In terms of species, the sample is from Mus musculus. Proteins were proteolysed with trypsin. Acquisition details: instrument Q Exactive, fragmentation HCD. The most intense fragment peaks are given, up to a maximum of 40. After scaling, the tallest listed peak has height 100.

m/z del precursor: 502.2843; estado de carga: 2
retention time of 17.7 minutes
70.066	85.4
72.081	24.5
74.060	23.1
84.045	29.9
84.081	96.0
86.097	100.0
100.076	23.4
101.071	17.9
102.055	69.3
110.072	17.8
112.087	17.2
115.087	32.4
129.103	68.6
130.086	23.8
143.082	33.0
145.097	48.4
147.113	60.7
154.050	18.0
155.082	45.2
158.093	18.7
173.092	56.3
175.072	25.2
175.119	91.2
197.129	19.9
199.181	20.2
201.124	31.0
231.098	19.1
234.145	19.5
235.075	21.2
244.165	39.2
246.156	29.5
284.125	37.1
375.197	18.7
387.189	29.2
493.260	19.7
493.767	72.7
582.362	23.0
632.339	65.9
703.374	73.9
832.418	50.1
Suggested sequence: RLEVTTER - 40%
Neutral mass: 1002.554 Da
Matched peaks:
175.119  y1
158.093  y1-NH3
493.767  precursor-NH3++
72.081  immonium V
74.060  immonium T
84.045  immonium E-H2O
86.097  immonium L/I
102.055  immonium E
112.087  immonium R-NH3